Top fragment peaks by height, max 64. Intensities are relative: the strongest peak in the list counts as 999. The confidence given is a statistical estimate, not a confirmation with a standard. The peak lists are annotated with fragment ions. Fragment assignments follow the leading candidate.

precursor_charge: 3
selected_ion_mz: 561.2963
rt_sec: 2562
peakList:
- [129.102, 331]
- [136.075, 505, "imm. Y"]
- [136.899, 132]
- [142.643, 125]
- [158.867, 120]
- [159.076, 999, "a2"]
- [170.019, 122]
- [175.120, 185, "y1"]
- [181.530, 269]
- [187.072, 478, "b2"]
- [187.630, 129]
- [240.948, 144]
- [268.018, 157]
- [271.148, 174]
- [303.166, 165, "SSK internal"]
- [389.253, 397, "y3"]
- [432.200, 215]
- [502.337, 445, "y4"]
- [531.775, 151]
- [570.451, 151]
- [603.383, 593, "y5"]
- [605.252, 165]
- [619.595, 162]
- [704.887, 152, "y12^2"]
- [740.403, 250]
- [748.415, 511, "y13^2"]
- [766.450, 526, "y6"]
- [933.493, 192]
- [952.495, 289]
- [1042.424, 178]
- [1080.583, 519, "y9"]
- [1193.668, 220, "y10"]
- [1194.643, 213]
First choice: DASSKIQGEYTLTLR
Match confidence: secure, 99%
Modified residues: none; Error: -0.7 ppm; Matched intensity: 61%; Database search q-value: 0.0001; From protein: Phosphatidylinositol 3-kinase regulatory subunit beta (PIK3R2, O00459); Neutral mass: 1680.867 Da; Order not shown by the fragments: D1-A2, S4-K5, Q7-E9, T13-L14

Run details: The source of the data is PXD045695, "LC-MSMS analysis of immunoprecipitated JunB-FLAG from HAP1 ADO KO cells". Biological source: Homo sapiens. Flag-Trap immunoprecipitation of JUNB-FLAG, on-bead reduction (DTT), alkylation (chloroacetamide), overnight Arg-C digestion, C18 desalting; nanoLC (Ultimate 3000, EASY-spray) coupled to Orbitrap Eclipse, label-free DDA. Sample details: strain: HAP1; material: cells; genotype: ADO knockout, transfected with JUNB-FLAG plasmid; health: chronic myelogenous leukemia derived cell line; treatment: non-targeting control siRNA; dose: 25 nM siRNA; medium: IMDM; extract: JUNB-FLAG immunoprecipitation (Flag-Trap), Arg-C digest. Instrument used: Orbitrap Eclipse. Fragmentation used: HCD.